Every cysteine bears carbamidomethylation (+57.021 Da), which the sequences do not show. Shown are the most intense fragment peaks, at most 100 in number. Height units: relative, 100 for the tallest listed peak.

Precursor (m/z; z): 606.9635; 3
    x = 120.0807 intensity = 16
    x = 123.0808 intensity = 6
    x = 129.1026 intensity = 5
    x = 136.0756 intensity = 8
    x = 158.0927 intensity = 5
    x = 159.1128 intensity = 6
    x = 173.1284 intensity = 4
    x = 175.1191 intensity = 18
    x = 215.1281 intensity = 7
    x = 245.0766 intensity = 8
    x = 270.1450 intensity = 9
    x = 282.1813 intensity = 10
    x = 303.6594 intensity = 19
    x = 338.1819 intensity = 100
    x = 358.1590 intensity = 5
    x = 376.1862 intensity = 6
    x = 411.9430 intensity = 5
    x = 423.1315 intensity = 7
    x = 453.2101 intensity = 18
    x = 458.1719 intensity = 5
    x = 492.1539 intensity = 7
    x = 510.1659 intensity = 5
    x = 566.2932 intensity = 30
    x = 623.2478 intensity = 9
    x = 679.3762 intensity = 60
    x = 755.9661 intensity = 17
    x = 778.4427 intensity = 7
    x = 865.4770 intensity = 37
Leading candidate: FDCSIMSLSVLLDYR, probability 0.99
Modifications: only the fixed ones
Formula: C80H127N19O25S2
Explained intensity: 75%
Cleavages seen: 10 of 14
Observed mass: 1817.869 Da
Residues the ladder does not order: F1-C3, M6-L8
Labelled peaks:
120.0807  imm. F
136.0756  imm. Y
158.0927  y1-17
175.1191  y1
338.1819  y2
423.1315  b3
453.2101  y3
492.1539  b4-18
510.1659  b4
566.2932  y4
623.2478  b5
679.3762  y5
778.4427  y6
865.4770  y7

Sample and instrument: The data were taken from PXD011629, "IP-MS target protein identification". Monoclonal antibodies were used to immunoprecipitate their target proteins from cell culture extracts, maize or zebrafish tissue lysates. The specific bands, identified by comparison with a negative antibody control on SDS-PAGE and Western blot, were excised and analysed by LC-MS/MS to identify the antigen. Antibody cross-linked to CNBr-activated Sepharose 4B, pull-down from membrane or nuclear extracts; target band excised from Coomassie-stained SDS-PAGE, in-gel digested; LC-MS/MS on Q Exactive or LTQ Orbitrap Velos. The proteins had been digested by trypsin. Fragmentation used: HCD.